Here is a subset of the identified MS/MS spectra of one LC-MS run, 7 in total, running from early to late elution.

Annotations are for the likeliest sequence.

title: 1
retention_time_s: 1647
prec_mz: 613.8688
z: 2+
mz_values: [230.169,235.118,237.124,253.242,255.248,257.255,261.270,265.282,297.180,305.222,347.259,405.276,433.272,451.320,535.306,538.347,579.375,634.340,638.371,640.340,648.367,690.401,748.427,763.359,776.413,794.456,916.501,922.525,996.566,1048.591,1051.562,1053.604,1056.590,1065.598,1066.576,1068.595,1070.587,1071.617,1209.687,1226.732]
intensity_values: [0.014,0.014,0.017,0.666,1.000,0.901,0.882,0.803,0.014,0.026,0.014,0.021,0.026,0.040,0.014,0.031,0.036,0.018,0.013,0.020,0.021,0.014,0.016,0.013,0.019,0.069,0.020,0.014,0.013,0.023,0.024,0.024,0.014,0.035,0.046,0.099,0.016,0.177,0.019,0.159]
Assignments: 451.320 (y1), 538.347 (y2), 794.456 (y6), 433.272 (b1), 776.413 (b6), 405.276 (a1)
Likeliest peptide: (+304.21)-QAGAGSK(+304.21) [fairly confident]
Modified residues: a TMTpro tag on the N-terminus and a TMTpro tag on K7
Matched intensity: 4%
Bonds covered: 3 of 6
Neutral mass: 1225.723 Da
Residues the ladder does not order: A2-G5

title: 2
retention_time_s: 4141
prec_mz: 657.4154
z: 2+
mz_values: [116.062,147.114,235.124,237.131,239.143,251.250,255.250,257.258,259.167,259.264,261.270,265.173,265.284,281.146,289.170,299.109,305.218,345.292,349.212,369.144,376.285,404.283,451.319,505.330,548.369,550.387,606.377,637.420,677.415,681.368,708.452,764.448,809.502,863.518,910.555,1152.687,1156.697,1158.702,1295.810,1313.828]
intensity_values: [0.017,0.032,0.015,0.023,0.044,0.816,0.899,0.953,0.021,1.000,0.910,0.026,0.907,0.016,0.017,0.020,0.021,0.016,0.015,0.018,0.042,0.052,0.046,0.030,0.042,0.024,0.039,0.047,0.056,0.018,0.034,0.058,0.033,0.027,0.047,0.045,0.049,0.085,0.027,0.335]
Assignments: 451.319 (y1), 550.387 (y2), 637.420 (y3), 708.452 (y4), 809.502 (y5), 910.555 (y6), 404.283 (b1), 505.330 (b2), 606.377 (b3), 677.415 (b4), 764.448 (b5), 863.518 (b6), 376.285 (a1), 1313.828 (parent)
Likeliest peptide: (+304.21)-VTTASVK(+304.21) [fairly confident]
Modified residues: a TMTpro tag on the N-terminus and a TMTpro tag on K7
Matched intensity: 13%
Bonds covered: 6 of 6
Neutral mass: 1312.816 Da
Residues the ladder does not order: none

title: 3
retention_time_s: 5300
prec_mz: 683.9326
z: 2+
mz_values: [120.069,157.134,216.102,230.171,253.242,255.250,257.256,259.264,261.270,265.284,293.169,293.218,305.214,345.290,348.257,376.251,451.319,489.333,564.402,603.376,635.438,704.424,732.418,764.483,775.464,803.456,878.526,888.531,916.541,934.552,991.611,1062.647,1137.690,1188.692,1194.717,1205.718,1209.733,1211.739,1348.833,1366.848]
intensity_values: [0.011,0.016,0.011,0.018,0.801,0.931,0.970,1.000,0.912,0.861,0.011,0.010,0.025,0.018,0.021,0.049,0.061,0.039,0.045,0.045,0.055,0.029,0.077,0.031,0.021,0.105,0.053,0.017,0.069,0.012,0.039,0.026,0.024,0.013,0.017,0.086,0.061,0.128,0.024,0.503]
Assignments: 451.319 (y1), 564.402 (y2), 635.438 (y3), 764.483 (y4), 878.526 (y5), 991.611 (y6), 376.251 (b1), 489.333 (b2), 603.376 (b3), 732.418 (b4), 803.456 (b5), 916.541 (b6), 348.257 (a1), 704.424 (a4), 775.464 (a5), 1366.848 (parent), 305.214 (cleaved tag)
Likeliest peptide: (+304.21)-ALNEALK(+304.21) [fairly confident]
Modified residues: a TMTpro tag on the N-terminus and a TMTpro tag on K7
Matched intensity: 17%
Bonds covered: 6 of 6
Neutral mass: 1365.851 Da
Residues the ladder does not order: none

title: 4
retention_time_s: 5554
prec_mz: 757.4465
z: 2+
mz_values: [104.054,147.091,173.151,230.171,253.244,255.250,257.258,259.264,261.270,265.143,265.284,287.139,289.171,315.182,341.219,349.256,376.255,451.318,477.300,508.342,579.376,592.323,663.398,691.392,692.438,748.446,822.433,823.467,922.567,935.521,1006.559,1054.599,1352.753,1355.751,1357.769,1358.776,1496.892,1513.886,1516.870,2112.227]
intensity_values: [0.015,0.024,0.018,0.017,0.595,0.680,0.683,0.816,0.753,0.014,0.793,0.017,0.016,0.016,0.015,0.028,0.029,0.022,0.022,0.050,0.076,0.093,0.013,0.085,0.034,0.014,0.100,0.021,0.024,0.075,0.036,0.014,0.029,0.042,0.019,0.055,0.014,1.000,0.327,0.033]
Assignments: 451.318 (y1), 508.342 (y2), 579.376 (y3), 922.567 (y6), 376.255 (b1), 477.300 (b2), 592.323 (b3), 691.392 (b4), 822.433 (b5), 935.521 (b6), 1006.559 (b7), 663.398 (a4), 748.446 (parent-18^2), 1513.886 (parent), 104.054 (immonium M)
Likeliest peptide: (+304.21)-ATDVMIAGK(+304.21) [fairly confident]
Modified residues: a TMTpro tag on the N-terminus and a TMTpro tag on K9
Matched intensity: 25%
Bonds covered: 8 of 8
Neutral mass: 1512.878 Da
Residues the ladder does not order: none

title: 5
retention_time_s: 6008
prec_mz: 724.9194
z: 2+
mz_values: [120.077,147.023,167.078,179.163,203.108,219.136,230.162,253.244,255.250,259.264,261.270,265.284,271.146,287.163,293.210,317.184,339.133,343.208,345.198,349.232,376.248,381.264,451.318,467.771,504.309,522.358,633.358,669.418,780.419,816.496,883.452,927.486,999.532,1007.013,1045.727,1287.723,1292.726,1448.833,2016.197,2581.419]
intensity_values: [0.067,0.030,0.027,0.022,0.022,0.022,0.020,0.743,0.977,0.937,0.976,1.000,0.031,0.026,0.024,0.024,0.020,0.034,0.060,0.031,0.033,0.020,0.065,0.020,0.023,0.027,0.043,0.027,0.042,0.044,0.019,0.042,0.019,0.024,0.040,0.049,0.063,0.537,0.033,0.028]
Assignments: 451.318 (y1), 522.358 (y2), 669.418 (y3), 816.496 (y4), 376.248 (b1), 504.309 (b2), 633.358 (b3), 780.419 (b4), 927.486 (b5), 1448.833 (parent)
Likeliest peptide: (+304.21)-AQEFFAK(+304.21) [fairly confident]
Modified residues: a TMTpro tag on the N-terminus and a TMTpro tag on K7
Matched intensity: 14%
Bonds covered: 6 of 6
Neutral mass: 1447.824 Da
Residues the ladder does not order: none

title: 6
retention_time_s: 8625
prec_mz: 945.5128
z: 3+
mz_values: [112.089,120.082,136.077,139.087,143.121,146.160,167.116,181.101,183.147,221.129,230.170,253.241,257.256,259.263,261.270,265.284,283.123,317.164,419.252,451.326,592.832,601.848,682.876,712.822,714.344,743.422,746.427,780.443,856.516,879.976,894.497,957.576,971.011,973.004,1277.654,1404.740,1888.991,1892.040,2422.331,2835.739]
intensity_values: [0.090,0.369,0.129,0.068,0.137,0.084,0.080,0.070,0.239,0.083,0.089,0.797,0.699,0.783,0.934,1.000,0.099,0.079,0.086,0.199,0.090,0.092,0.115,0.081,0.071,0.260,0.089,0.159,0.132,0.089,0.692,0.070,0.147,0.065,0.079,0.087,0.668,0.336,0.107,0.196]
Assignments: 451.326 (y1), 743.422 (y3), 856.516 (y4), 957.576 (y5), 971.011 (y15^2), 419.252 (b1), 780.443 (b4), 894.497 (b5), 1404.740 (b10-17), 120.082 (immonium F), 136.077 (immonium Y)
Likeliest peptide: (+304.21)-NLTFNPPIYGADVNGTLYEK(+304.21) [fairly confident]
Modified residues: a TMTpro tag on the N-terminus and a TMTpro tag on K20
Matched intensity: 24%
Bonds covered: 7 of 19
Neutral mass: 2833.517 Da
Residues the ladder does not order: L2-F4, P6-G15, Y18-E19

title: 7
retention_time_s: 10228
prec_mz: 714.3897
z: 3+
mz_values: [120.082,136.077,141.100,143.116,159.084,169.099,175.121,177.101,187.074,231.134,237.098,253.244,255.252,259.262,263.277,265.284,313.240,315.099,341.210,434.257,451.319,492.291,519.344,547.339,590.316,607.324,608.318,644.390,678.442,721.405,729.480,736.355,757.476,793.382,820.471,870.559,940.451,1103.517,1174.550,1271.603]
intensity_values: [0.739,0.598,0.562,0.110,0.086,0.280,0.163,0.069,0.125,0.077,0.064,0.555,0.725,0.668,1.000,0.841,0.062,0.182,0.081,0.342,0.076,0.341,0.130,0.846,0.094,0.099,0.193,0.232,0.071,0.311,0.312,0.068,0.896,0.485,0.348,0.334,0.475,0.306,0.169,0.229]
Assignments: 175.121 (y1), 492.291 (y4), 607.324 (y5), 736.355 (y6), 793.382 (y7), 940.451 (y8), 1103.517 (y9), 1174.550 (y10), 1271.603 (y11), 434.257 (b1), 547.339 (b2), 644.390 (b3), 757.476 (b4), 870.559 (b5), 519.344 (a2), 729.480 (a4), 120.082 (immonium F), 136.077 (immonium Y)
Likeliest peptide: (+304.21)-ELPLLPAYFGEDGIFR [confident]
Modified residues: a TMTpro tag on the N-terminus
Matched intensity: 51%
Bonds covered: 13 of 15
Neutral mass: 2140.147 Da
Residues the ladder does not order: G13-F15

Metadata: Sampled organism(s): Cricetulus griseus. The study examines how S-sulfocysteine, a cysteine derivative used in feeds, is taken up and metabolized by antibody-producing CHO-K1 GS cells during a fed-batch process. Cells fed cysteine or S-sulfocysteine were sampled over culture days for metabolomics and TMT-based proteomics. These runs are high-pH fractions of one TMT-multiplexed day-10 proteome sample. Sample details: run type: fraction series; strain: CHO-K1 GS; material: cells; extract: tryptic peptides, high pH reversed-phase fraction; fraction: fraction 3. For digestion, trypsin was used. The data come from timsTOF Pro.